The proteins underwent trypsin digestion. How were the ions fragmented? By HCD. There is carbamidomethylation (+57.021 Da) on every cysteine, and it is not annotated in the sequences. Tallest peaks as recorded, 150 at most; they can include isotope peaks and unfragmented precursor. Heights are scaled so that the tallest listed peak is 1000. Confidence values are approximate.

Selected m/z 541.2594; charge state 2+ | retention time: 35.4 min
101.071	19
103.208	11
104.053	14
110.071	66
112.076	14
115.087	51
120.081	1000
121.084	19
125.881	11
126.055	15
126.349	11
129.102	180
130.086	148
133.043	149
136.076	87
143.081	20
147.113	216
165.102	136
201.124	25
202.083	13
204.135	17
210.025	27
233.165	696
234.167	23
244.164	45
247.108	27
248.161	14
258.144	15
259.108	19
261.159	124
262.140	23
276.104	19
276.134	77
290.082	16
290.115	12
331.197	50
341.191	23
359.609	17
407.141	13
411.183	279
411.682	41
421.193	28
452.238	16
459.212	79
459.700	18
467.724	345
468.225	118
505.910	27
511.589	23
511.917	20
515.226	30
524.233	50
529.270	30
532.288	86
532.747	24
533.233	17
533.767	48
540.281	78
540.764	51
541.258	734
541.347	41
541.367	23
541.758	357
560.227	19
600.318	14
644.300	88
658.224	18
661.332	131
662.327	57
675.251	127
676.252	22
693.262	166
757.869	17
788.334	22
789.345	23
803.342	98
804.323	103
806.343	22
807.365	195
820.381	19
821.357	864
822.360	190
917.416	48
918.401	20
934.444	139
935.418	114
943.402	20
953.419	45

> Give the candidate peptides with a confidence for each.
FLCERNDK, 99%

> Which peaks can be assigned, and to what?
120.081 F immonium, 121.084 F immonium iso1, 129.102 y1-H2O, 130.086 y1-NH3, 133.043 C(cam) immonium, 147.113 y1, 233.165 a2, 234.167 a2 iso1, 261.159 b2, 262.140 y2, 290.082 CE internal, 411.183 y6^2, 411.682 y6^2 iso1, 421.193 b3, 459.212 y7-NH3^2, 459.700 b7-NH3^2, 467.724 y7^2, 468.225 y7^2 iso1, 515.226 ERND internal, 532.288 y4, 532.747 p-NH3^2, 541.258 p^2, 541.758 p^2 iso1, 560.227 CERN internal, 644.300 y5-NH3, 661.332 y5, 803.342 b6-NH3, 804.323 y6-NH3, 820.381 b6, 821.357 y6, 822.360 y6 iso1, 917.416 y7-NH3, 934.444 y7, 935.418 b7

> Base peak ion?
That peak, m/z 120.081, is F immonium: the immonium ion of phenylalanine.

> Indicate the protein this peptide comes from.
TRAF2 and NCK-interacting protein kinase (TNIK, Q9UKE5), residues 1326 to 1333 (not unique: other genes encoding it, 2).

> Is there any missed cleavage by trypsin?
1 missed: after R5.